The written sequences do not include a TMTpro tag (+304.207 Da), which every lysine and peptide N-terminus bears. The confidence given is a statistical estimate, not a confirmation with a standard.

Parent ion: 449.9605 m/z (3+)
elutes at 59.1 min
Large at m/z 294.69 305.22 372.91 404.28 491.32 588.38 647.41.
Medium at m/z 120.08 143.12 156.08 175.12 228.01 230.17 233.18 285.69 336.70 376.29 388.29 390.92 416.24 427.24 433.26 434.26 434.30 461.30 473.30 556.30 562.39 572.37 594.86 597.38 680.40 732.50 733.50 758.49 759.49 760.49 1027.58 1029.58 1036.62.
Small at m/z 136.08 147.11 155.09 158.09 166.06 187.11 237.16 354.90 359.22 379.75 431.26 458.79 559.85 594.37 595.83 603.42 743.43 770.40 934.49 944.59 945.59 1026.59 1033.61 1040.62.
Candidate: VSVGIHK
Estimated confidence: 0.90
Close rivals: none
Formula: C49[13C]14H108N12[15N]4O15; Precursor mass error: +4.9 ppm; Protein: Ribonucleoside-diphosphate reductase large subunit (Rrm1, P07742); Location: 174-180; Residues whose order the peaks leave open: H6-K7
Peak identities:
ion	m/z
y2	588.38
y2(2+)	294.69
y4	758.49
y4(2+)	379.75
y6	944.59
b1	404.28
b2	491.32
b4	647.41
b5	760.49
y1-NH3	434.30
b2-H2O	473.30
b3-H2O	572.37
a1	376.29
a3	562.39
a5	732.50
int SV	187.11
cleaved tag	305.22

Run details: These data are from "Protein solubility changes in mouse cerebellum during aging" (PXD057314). Organism of origin: Mus musculus. Recorded for this sample: run type: fraction series; material: cerebellum; fraction: 20. Proteins were digested with trypsin. Acquisition details: instrument Orbitrap Exploris 480, fragmentation HCD.